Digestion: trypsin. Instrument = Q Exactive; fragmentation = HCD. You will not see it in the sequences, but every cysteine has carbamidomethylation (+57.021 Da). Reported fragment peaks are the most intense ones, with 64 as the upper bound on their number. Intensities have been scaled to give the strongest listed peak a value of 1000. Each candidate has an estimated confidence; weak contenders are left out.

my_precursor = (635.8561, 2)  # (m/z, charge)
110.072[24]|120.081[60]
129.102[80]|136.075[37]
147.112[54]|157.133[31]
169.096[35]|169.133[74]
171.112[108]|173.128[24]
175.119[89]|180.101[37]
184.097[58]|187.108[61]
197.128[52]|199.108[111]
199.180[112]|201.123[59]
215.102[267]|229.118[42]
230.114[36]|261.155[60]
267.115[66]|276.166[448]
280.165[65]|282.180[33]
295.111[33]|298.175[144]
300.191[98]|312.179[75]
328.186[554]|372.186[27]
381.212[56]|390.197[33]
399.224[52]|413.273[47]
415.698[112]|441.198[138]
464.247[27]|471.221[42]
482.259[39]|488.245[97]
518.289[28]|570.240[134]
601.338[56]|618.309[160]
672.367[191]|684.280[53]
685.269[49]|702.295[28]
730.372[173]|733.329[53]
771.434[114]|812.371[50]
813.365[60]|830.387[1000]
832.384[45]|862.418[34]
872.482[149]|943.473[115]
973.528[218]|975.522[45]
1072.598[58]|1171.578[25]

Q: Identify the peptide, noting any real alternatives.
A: TPVTTVAIPDTR [99%]

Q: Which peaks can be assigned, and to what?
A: 276.166 [y2]; 973.528 [y9]; 672.367 [y6]; 872.482 [y8]; 298.175 [b3]; 771.434 [y7]; 199.108 [b2]; 171.112 [a2]; 488.245 [y4]; 175.119 [y1]; 280.165 [b3-H2O]; 1072.598 [y10]; 381.212 [b4-H2O]; 399.224 [b4]; 471.221 [y4-NH3]; 482.259 [b5-H2O]; 282.180 [internal AIP]

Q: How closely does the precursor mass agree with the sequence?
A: The theoretical value, m/z 635.8537, yields a relative error of +3.8 ppm.

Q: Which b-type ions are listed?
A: b2, b3 and b4.

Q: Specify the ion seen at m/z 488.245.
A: m/z: 488.245 | Ion: y4 | Description: the last 4 residues (PDTR), charge 1+